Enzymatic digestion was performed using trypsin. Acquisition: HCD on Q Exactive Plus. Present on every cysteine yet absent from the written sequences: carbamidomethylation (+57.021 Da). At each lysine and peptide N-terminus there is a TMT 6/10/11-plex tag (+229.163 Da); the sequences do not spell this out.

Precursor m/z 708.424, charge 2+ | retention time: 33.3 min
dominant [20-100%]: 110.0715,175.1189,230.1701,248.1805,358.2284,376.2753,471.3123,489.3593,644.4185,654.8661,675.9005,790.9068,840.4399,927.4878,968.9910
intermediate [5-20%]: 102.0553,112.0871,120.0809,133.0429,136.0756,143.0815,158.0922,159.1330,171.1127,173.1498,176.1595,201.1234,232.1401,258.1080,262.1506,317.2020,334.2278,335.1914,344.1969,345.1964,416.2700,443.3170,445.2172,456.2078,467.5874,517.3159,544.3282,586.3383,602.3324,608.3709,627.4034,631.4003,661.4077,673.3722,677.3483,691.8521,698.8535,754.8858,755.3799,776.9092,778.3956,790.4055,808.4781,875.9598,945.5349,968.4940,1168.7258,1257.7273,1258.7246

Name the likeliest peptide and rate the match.
GAIHFGDLK (99%)

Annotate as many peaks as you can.
whole tag (230.17); y2 (489.36); Imm-H (110.07); b3 (471.31); y1 (376.28); b7 (927.49); b2 (358.23); y4 (661.41); y5 (808.48); b4 (608.37); y6 (945.53); Imm-F (120.08); a3 (443.32)

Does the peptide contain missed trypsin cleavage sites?
No.